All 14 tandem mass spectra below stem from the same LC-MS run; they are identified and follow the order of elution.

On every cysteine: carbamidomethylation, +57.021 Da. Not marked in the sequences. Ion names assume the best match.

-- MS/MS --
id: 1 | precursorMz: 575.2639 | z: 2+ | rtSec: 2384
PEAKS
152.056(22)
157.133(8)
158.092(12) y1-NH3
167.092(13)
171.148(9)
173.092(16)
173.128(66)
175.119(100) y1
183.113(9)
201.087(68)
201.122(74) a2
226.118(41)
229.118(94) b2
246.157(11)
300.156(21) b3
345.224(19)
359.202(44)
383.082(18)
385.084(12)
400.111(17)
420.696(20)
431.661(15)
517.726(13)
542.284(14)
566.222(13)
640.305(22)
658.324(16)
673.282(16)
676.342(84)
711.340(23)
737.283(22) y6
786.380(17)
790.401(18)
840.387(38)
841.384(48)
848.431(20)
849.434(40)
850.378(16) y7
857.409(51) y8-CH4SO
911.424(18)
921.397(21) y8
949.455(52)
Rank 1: VEALNEM[Oxidation]GDR (0.90)
From protein: Uncharacterized protein (SPOA0204, Q5LL25) | Taxon: Ruegeria pomeroyi

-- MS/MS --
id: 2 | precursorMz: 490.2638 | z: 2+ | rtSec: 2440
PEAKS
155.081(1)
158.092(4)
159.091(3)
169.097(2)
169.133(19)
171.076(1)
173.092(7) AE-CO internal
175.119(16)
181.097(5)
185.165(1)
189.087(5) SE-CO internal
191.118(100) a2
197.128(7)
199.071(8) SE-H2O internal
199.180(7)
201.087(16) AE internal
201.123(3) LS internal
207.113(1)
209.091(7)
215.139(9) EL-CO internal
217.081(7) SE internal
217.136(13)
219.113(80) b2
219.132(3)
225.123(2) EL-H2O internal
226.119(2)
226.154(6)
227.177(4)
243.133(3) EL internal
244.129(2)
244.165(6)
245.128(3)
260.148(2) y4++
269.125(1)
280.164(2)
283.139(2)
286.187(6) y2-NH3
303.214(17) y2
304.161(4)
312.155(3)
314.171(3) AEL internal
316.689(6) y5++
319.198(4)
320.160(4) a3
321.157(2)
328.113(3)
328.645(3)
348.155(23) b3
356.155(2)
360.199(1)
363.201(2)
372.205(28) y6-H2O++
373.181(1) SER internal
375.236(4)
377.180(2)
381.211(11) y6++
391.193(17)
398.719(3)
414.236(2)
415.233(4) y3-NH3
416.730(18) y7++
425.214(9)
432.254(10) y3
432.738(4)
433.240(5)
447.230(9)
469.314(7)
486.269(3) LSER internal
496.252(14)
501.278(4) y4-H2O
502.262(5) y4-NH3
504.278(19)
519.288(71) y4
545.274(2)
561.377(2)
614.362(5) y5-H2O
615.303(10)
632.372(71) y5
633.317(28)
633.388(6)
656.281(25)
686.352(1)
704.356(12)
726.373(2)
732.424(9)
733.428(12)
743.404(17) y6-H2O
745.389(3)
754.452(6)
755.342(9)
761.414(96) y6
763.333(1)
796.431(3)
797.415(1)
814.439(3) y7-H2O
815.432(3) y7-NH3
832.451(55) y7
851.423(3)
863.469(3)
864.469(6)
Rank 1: FAELSERK (0.99)
From protein: Transketolase (tkt, Q5LSA3) | Taxon: Ruegeria pomeroyi
Likely interfering peptide: IMGDKITAK, charge 2, m/z 488.78; its peaks: y3 319.198, b5 545.274, y7 732.424, y8 863.469

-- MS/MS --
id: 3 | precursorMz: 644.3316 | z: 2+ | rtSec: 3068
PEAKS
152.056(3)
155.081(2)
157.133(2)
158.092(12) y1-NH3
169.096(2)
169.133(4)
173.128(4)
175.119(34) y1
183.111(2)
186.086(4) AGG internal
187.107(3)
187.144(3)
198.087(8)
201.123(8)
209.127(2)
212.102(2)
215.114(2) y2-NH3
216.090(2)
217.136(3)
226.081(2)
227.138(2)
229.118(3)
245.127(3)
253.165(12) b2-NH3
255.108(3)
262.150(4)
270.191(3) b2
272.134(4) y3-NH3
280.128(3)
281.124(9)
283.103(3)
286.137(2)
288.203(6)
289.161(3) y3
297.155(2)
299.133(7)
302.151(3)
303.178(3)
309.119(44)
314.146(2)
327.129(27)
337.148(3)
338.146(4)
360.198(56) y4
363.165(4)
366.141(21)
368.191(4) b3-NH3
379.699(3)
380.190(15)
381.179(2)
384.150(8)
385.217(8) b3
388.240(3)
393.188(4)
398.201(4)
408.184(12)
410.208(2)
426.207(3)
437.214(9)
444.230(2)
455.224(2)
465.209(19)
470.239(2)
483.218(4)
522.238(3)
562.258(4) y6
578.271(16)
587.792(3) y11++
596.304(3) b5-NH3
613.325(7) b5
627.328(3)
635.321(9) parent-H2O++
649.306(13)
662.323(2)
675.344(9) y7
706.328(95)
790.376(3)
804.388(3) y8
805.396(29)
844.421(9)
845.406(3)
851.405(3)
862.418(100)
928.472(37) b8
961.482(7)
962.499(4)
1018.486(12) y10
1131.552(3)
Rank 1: LRDVELSDAGGR (0.90)
From protein: AsmA-like C-terminal domain-containing protein (SPO2227, Q5LRA2) | Taxon: Ruegeria pomeroyi

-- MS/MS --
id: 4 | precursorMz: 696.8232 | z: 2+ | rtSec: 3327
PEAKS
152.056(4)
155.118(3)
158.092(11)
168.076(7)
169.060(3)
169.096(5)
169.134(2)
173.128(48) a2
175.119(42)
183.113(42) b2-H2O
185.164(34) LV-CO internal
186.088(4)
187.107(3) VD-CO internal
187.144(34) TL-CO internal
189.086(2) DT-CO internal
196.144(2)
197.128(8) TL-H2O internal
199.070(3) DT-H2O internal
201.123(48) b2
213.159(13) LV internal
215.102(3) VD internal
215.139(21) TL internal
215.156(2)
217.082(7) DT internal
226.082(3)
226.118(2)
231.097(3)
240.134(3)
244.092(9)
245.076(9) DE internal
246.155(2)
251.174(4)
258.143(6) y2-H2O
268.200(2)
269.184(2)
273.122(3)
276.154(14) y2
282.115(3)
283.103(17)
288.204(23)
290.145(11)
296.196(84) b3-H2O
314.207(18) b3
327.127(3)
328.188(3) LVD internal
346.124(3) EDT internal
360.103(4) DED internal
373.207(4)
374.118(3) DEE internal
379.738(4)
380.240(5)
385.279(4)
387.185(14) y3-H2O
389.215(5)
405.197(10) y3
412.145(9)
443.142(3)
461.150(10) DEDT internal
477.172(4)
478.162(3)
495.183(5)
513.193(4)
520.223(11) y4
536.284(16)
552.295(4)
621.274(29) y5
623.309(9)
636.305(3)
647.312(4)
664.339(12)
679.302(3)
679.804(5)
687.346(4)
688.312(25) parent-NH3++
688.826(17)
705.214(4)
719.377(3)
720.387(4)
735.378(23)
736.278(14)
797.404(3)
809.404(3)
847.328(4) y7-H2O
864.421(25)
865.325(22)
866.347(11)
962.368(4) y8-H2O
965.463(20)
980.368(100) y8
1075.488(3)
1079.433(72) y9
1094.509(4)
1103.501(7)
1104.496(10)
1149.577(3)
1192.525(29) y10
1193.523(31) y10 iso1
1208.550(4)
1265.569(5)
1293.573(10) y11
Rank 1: VTLVDEDTDEEK (0.99)
From protein: Transcription elongation factor GreA (greA, Q5LXA4) | Taxon: Ruegeria pomeroyi
Likely interfering peptide: QGNETEAQFVDR, charge 2, m/z 697.32; its peaks: y1 175.119, b2 186.088, y2 290.145, y3 389.215, y4 536.284, y5 664.339, y6 735.378, y7 864.421, y8 965.463, y9 1094.509, b10 1104.496, y10 1208.550, y11 1265.569

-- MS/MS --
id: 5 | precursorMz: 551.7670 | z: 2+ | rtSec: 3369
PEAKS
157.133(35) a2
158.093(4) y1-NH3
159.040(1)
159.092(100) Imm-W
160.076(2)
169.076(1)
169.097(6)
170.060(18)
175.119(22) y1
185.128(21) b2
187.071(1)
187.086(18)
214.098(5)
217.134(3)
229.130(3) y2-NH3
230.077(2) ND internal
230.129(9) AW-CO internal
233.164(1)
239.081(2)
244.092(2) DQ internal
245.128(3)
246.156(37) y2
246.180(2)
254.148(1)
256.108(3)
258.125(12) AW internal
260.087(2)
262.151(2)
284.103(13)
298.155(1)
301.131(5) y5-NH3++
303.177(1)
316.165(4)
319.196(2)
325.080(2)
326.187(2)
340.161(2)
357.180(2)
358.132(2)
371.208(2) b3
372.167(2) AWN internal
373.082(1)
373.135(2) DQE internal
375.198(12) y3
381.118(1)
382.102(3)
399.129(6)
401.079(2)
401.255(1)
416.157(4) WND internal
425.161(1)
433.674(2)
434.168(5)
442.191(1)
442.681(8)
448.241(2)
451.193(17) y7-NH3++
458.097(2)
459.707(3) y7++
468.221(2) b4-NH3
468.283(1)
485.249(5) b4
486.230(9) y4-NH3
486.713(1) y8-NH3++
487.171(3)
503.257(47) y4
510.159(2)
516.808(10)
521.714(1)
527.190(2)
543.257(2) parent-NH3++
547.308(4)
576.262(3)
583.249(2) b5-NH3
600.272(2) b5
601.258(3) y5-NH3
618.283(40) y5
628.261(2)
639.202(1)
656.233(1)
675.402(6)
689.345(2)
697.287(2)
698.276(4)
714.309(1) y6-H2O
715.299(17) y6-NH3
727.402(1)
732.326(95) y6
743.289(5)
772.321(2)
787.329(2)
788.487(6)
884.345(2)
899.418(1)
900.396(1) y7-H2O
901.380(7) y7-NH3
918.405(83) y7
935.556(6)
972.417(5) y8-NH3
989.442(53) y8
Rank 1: IAWNDQEAR (0.99)
From protein: Propionyl-CoA carboxylase alpha chain (pccA, Q5LUF3) | Taxon: Ruegeria pomeroyi

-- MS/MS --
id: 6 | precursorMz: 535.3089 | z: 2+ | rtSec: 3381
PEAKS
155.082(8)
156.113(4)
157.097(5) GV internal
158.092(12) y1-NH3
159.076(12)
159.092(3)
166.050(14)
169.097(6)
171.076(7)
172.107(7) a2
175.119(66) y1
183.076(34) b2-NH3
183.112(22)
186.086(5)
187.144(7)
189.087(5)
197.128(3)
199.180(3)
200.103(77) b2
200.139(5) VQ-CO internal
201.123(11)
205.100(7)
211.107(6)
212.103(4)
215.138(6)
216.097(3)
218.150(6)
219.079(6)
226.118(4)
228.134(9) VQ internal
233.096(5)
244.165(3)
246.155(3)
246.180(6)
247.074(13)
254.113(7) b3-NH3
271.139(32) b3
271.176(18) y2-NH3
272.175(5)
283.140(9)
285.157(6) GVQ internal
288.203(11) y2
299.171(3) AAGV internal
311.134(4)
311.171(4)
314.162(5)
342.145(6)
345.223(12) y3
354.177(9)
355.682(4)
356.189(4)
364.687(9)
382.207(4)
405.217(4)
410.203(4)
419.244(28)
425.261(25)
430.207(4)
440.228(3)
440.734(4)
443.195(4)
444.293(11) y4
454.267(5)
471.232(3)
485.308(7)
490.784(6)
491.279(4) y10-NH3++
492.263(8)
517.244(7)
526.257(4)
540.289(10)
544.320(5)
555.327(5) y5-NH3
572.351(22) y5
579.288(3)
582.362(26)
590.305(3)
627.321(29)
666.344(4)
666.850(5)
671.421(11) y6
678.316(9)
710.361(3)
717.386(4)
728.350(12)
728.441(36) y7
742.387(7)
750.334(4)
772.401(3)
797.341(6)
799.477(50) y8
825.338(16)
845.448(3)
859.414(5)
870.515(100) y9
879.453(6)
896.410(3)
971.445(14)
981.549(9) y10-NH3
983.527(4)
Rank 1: AQAAGVQVGLR (0.99)
From protein: Carboxynorspermidine/carboxyspermidine decarboxylase (nspC, Q5LVU5) | Taxon: Ruegeria pomeroyi
Likely interfering peptide: SANPANAVHCPPGLAK, charge 3, m/z 535.27; its peaks: b2 159.076, y2 218.150, y5 485.308, y6 582.362, y7 742.387, y8 879.453

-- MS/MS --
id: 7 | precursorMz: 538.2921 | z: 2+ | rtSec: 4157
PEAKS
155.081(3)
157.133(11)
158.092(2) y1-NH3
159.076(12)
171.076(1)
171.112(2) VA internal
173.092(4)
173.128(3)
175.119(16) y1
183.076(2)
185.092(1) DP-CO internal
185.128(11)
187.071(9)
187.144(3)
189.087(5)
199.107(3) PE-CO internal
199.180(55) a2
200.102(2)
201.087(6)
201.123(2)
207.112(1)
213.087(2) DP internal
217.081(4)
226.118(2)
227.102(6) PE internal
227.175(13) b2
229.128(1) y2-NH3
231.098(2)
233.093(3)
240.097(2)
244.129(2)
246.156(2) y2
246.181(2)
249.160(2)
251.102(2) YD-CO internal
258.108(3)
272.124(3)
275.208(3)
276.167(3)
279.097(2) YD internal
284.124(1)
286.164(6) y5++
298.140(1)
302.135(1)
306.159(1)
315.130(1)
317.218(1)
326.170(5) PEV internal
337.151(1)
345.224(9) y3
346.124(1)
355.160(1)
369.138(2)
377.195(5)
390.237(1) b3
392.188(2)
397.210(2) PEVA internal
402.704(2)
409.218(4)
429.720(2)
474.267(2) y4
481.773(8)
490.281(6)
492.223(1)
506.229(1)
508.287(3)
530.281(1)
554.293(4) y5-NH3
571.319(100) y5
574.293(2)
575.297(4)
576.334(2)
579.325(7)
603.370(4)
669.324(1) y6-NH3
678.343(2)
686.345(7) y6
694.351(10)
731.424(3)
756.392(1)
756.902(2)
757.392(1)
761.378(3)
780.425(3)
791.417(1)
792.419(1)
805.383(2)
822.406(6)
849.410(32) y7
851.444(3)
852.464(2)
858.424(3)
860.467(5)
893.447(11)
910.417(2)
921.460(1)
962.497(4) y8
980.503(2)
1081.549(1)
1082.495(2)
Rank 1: LIYDPEVAR (0.99)
From protein: Glycerol-3-phosphate acyltransferase (SPO0369, Q5LXF7) | Taxon: Ruegeria pomeroyi
Likely interfering peptide: DAAEAATEAGFSVDKK, charge 3, m/z 537.26; its peaks: b2 187.071, b3 258.108, y2 275.208, y5 576.334, y7 780.425, y9 980.503, y10 1081.549

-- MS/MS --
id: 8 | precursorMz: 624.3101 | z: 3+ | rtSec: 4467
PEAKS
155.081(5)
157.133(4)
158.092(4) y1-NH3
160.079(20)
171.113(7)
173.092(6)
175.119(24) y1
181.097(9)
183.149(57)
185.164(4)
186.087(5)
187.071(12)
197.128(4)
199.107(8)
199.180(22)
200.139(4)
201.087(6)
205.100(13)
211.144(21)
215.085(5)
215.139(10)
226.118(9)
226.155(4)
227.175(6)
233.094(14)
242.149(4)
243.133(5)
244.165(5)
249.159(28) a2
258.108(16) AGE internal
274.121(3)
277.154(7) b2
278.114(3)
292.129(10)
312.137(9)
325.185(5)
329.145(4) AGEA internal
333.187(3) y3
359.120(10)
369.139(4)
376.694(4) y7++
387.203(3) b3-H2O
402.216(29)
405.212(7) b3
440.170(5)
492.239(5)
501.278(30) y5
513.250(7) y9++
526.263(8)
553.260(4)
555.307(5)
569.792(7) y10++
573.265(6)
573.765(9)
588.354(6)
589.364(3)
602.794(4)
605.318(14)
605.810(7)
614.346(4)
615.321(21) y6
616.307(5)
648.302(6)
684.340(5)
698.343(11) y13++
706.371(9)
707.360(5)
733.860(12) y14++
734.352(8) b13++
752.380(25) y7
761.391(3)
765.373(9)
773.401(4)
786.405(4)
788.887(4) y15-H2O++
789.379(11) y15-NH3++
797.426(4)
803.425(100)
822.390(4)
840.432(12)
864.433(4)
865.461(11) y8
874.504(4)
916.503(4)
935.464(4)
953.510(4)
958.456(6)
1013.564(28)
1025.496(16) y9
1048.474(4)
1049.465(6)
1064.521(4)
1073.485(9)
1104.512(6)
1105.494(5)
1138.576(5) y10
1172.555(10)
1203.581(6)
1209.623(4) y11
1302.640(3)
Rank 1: IYQAGEALCIHNPATGR (0.99)
From protein: N-methylproline demethylase, putative (SPO0166, Q5LWW9) | Taxon: Ruegeria pomeroyi
Likely interfering peptide: MTPIPTISTER, charge 2, m/z 623.33; its peaks: b2 233.094, y4 492.239, y6 706.371, y7 803.425, y8 916.503, y9 1013.564

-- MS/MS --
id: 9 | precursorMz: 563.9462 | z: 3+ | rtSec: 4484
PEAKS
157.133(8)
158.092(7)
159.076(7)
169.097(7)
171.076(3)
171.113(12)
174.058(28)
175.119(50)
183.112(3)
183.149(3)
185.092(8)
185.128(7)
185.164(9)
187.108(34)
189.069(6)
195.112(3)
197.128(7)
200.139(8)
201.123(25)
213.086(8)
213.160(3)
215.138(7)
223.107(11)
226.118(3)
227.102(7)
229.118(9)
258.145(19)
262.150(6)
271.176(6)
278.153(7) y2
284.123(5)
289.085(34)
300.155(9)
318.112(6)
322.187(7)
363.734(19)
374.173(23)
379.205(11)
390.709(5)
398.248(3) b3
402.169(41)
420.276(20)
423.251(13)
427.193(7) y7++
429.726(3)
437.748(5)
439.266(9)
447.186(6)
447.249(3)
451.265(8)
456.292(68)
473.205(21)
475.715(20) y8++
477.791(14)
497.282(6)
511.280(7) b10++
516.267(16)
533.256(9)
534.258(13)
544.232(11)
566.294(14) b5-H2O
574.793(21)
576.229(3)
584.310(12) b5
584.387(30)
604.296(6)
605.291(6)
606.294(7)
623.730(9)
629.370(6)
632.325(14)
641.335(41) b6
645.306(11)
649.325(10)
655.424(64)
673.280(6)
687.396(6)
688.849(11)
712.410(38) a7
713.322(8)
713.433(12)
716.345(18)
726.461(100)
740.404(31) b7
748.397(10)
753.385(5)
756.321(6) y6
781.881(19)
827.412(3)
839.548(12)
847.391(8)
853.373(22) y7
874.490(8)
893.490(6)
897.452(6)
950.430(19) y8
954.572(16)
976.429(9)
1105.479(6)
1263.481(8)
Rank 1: RLQADGVPPSFDEMK (0.90)
From protein: LexA repressor (lexA, Q5LRH4) | Taxon: Ruegeria pomeroyi

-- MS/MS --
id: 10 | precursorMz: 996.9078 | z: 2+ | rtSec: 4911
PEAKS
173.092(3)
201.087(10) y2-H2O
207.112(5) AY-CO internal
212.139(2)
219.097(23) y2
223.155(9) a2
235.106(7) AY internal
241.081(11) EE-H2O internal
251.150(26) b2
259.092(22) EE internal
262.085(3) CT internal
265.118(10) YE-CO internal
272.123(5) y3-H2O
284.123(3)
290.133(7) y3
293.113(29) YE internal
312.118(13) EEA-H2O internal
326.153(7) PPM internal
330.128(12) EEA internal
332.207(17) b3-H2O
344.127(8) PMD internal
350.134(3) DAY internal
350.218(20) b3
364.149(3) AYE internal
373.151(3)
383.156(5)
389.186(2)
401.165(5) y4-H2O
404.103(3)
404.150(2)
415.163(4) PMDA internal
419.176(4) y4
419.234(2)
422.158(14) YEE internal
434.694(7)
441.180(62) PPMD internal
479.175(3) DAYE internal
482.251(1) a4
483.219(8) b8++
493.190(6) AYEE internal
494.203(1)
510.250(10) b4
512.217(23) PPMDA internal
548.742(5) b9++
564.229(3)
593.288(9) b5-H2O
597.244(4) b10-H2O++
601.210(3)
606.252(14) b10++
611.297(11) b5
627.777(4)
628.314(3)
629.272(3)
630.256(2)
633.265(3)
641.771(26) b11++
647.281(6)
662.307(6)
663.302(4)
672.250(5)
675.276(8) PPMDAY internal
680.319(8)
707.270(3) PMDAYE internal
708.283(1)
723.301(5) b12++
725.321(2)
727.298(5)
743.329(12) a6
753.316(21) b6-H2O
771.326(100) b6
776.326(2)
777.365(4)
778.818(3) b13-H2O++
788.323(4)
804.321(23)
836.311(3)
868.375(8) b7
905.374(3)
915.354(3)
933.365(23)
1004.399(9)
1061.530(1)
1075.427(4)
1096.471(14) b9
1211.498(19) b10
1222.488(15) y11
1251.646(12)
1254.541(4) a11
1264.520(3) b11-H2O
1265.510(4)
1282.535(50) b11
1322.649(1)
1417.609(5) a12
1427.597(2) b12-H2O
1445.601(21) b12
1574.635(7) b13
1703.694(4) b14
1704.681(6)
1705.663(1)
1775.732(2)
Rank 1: HLVCTCPPMDAYEEAAE (0.99)
From protein: Glycine dehydrogenase (decarboxylating) (gcvP, Q5LLG8) | Taxon: Ruegeria pomeroyi

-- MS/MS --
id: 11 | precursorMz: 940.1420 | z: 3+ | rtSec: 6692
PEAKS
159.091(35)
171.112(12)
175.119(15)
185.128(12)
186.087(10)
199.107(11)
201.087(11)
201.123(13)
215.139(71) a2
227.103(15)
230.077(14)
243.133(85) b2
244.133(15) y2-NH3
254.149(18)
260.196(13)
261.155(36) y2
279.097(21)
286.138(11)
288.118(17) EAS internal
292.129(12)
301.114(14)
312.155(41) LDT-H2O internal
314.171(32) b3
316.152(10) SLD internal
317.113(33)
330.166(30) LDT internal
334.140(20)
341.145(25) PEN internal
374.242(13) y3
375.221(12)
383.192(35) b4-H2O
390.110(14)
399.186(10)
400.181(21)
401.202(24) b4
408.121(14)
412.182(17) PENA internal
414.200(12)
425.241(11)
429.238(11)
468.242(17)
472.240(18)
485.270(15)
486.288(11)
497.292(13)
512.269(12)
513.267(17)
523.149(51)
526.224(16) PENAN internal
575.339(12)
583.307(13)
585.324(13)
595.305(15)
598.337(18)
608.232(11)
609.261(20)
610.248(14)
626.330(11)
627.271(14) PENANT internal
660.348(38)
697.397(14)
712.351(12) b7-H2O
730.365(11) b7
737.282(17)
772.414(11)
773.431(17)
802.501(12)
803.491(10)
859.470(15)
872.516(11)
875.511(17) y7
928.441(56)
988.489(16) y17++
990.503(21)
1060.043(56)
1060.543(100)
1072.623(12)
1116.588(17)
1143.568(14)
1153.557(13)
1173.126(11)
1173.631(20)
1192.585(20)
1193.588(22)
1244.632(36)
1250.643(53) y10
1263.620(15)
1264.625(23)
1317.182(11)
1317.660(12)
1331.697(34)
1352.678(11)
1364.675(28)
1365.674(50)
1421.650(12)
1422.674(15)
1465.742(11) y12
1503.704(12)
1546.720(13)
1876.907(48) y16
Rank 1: IEASLDTLVPENANTPYDMKELINK (0.90)
From protein: Propionyl-CoA carboxylase beta chain (pccB, Q5LUG0) | Taxon: Ruegeria pomeroyi
Likely interfering peptide: VADNITAMSDGNLTVDLK, charge 2, m/z 938.97; its peaks: b2 171.112, y2 260.196, b3 286.138, y3 375.221, b4 400.181, b5 513.267, y5 575.339, y11 1192.585, y12 1263.620, y13 1364.675

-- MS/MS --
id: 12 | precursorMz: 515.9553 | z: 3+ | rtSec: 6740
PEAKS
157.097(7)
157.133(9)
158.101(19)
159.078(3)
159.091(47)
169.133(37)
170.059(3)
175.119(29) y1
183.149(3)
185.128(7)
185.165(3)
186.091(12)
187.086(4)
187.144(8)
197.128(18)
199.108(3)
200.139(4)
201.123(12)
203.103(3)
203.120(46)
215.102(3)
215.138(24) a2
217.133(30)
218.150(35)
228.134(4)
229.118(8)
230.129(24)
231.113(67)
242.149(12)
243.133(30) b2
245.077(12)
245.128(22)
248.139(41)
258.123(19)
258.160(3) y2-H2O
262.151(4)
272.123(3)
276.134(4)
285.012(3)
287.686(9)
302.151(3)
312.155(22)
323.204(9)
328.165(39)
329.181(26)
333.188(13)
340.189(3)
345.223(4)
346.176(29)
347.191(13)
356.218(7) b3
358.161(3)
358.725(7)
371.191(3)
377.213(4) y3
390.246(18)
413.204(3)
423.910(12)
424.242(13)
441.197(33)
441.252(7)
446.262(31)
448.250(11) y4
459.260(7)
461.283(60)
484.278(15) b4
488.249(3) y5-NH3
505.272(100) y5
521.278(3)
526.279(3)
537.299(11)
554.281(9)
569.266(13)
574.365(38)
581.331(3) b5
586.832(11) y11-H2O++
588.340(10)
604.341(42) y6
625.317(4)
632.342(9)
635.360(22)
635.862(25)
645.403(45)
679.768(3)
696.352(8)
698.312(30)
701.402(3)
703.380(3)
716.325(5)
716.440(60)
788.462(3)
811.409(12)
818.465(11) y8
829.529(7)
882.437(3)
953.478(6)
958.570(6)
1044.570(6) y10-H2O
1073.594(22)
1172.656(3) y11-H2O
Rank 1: IELQPFTLVGATTR (0.90)
From protein: Holliday junction branch migration complex subunit RuvB (ruvB, Q5LNT8) | Taxon: Ruegeria pomeroyi
Likely interfering peptide: QFPVDEIAALASRK, charge 3, m/z 515.62; its peaks: b2 276.134, y3 390.246, y4 461.283, y5 574.365, y6 645.403, b6 716.325, y7 716.440, y8 829.529, y9 958.570, y10 1073.594

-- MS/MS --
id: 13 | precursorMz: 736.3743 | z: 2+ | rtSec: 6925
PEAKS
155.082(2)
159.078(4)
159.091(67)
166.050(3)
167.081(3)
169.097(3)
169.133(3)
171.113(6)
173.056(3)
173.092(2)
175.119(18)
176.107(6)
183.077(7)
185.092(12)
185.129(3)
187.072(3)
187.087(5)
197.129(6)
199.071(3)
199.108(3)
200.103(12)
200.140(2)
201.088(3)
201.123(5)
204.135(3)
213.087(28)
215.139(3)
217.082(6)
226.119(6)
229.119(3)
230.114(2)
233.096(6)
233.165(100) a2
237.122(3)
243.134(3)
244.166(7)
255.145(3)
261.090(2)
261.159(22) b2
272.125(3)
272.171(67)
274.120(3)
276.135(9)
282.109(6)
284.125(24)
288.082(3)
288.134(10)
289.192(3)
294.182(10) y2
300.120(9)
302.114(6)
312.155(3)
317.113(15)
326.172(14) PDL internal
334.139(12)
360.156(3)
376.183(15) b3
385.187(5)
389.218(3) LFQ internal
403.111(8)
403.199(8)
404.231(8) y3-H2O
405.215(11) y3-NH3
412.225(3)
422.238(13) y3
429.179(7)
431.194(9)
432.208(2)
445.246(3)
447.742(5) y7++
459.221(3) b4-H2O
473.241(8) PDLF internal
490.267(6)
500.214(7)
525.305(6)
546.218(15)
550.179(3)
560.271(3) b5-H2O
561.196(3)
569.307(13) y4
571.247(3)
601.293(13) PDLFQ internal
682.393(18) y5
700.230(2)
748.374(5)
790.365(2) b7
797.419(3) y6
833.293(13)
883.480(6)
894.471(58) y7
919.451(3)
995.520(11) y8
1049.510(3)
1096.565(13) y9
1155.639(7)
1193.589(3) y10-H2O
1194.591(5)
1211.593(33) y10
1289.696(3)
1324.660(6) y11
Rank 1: FIDTTPDLFQFK (0.99)
From protein: Pyruvate carboxylase (pyc, Q5LU87) | Taxon: Ruegeria pomeroyi

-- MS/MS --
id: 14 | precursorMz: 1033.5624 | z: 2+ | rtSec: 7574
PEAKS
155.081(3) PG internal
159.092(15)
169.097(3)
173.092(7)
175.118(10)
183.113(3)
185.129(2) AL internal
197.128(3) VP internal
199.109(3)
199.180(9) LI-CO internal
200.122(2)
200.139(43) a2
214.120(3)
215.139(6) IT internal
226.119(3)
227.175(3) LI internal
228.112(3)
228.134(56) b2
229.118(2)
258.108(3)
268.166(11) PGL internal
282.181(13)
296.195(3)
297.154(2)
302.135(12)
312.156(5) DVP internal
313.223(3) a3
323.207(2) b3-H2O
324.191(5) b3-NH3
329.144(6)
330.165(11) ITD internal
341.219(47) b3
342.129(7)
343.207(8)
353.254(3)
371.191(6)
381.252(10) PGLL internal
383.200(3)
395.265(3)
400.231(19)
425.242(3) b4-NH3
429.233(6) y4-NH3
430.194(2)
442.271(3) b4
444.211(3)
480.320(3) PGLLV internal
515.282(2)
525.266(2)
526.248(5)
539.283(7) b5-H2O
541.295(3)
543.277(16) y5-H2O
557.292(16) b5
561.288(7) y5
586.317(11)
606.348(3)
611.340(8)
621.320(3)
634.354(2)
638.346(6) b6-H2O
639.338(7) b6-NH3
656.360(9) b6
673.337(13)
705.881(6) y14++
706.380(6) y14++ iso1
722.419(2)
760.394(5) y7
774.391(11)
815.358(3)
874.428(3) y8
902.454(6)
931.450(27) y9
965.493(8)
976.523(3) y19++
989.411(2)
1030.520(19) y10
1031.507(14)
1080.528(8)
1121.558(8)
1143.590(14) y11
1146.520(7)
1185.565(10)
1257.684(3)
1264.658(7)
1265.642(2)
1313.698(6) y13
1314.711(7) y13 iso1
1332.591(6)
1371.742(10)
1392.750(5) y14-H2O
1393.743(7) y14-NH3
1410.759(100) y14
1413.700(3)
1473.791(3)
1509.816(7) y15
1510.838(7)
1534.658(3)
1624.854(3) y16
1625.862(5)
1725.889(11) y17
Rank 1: NLITDVPGLLVGNAQDDALK (0.99)
From protein: Peptidase, T4 family (SPO0129, Q5LWS1) | Taxon: Ruegeria pomeroyi

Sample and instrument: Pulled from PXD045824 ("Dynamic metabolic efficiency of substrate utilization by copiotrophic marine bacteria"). The study's record names Alteromonas macleodii and Ruegeria pomeroyi DSS-3. Recorded for this sample: strain: DSS-3; material: cells; medium: acetate. Peptides were generated by digestion with trypsin. MS instrument: Orbitrap Fusion.